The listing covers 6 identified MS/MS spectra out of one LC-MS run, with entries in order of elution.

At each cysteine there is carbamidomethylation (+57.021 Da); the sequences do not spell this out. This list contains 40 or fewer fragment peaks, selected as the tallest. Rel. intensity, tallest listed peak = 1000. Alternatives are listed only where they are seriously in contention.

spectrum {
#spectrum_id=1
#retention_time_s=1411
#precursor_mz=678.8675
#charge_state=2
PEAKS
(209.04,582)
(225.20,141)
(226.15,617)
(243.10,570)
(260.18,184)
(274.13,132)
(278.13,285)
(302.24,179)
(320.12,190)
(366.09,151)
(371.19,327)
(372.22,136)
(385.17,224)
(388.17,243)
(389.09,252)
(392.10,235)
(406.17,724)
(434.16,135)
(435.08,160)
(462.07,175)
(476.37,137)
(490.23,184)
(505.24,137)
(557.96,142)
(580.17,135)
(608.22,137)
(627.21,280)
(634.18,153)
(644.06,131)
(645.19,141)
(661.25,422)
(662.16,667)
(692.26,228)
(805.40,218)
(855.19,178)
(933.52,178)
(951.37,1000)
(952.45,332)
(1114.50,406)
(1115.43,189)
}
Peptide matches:
#1 NKYPNLHTEIK	confident
Annotation:
b_2-H2O	225.20
b_2-NH3	226.15
b_2	243.10
y_2	260.18
y_6++ or y_3-H2O	371.19
b_3-H2O	388.17
b_3-NH3 or y_3	389.09
b_3	406.17
b_7++	434.16
y_8++	476.37
y_4	490.23
y_9++	557.96
y_5	627.21
y_8-H2O	933.52
y_8	951.37
y_8 isotope	952.45
y_9	1114.50
y_9 isotope	1115.43

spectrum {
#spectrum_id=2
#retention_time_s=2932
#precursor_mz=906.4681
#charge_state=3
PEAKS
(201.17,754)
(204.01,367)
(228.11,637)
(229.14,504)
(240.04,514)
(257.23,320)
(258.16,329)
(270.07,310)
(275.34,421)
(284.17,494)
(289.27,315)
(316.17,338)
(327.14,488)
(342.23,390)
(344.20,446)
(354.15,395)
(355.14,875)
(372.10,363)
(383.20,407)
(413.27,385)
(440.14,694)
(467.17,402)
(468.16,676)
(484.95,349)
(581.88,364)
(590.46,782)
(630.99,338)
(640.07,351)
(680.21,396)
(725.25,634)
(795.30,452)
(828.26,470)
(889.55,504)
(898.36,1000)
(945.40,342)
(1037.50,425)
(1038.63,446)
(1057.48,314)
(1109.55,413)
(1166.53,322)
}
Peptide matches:
#1 NIVAYHEGGHTVIGLVLDEADMVHK	fairly confident
Annotation:
b_2	228.11
y_2	284.17
b_3	327.14
y_3	383.20
b_11++	590.46
b_12++	640.07
b_14++	725.25
y_9	1057.48

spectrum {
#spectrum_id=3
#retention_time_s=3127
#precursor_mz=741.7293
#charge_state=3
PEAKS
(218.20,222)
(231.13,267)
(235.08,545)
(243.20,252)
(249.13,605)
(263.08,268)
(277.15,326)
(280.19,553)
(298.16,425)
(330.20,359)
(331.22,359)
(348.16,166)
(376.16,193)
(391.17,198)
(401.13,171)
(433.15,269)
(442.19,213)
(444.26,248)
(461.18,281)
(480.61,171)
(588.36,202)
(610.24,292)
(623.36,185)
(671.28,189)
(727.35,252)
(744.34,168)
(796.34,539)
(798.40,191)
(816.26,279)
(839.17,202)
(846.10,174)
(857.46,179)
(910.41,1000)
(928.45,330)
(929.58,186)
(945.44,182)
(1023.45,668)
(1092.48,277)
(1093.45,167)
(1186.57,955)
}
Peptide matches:
#1 EFAAQGKPMFGTCAGLIILAK	fairly confident
Annotation:
y_2	218.20
a_2	249.13
b_2	277.15
b_3-H2O	330.20
y_3	331.22
b_3	348.16
a_4	391.17
b_4-H2O	401.13
y_4	444.26
b_9++	480.61
y_12-H2O++	623.36
y_7	727.35
y_8	798.40
y_16++	839.17

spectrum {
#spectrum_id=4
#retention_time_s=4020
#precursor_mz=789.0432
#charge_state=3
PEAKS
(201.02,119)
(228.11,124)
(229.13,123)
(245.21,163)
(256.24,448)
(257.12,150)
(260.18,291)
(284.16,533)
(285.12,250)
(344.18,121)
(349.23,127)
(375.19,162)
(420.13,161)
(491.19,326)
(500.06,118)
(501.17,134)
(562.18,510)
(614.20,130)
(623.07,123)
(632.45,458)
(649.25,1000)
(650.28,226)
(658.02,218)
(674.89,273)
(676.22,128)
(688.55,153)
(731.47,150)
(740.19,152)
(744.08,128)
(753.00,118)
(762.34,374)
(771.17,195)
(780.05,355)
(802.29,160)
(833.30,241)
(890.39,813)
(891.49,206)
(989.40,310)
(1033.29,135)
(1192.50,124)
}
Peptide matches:
#1 STGECHTFLDDIVGAISAAASSR	confident
Annotation:
b_3-H2O	228.11
y_3	349.23
b_4	375.19
y_4	420.13
y_5	491.19
y_6	562.18
b_11-H2O++	623.07
b_11++	632.45
y_7	649.25
y_7 isotope	650.28
b_12++	688.55
y_8	762.34
b_15++	802.29
y_9	833.30
y_10	890.39
y_10 isotope	891.49
y_11	989.40
b_9	1033.29

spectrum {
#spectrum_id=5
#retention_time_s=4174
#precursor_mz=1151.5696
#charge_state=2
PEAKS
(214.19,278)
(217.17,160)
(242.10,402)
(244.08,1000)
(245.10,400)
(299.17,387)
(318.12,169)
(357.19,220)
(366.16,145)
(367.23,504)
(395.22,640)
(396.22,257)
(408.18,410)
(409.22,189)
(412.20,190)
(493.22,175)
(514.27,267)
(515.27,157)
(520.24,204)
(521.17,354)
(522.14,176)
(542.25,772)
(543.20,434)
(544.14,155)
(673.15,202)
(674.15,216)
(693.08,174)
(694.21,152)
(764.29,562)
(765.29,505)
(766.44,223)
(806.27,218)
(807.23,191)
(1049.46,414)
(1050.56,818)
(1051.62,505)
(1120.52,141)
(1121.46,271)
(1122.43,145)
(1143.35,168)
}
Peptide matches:
#1 QLGLFMFSEEAPGMPFYLPK	confident
Annotation:
a_2	214.19
b_2	242.10
y_2	244.08
b_3	299.17
y_3	357.19
b_4-NH3	395.22
b_4	412.20
y_4	520.24
b_5-NH3	542.25
b_6-NH3	673.15
y_6	764.29
y_9	1049.46
y_10	1120.52

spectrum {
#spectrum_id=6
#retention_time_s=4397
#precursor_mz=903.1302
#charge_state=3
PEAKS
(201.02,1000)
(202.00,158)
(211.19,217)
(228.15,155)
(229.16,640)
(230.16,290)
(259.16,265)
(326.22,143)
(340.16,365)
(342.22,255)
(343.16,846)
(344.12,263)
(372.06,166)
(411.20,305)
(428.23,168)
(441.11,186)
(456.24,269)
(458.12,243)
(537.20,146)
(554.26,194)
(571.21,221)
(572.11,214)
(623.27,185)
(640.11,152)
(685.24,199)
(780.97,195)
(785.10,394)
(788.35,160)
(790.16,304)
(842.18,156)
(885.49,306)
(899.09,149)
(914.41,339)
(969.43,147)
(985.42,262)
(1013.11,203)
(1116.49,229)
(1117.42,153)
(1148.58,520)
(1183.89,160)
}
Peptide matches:
#1 DILNDINDILPLEIFSTEDFKDK	fairly confident
Annotation:
a_2	201.02
b_2	229.16
b_3	342.22
a_4	428.23
b_4	456.24
y_4	537.20
b_5-NH3	554.26
b_5	571.21
y_13++	785.10
y_8	969.43
y_9	1116.49
y_9 isotope	1117.42
y_20++	1183.89

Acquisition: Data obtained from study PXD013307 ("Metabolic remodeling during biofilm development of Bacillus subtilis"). The material is from Bacillus subtilis subsp. subtilis NCIB 3610 = ATCC 6051 = DSM 10. Recorded for this sample: strain: NCIB 3610; material: pellicle biofilm cells; time: 28 h. Protein cleavage by trypsin. Frag. method: HCD. Fragment masses are of low resolution, good to about 0.5 m/z.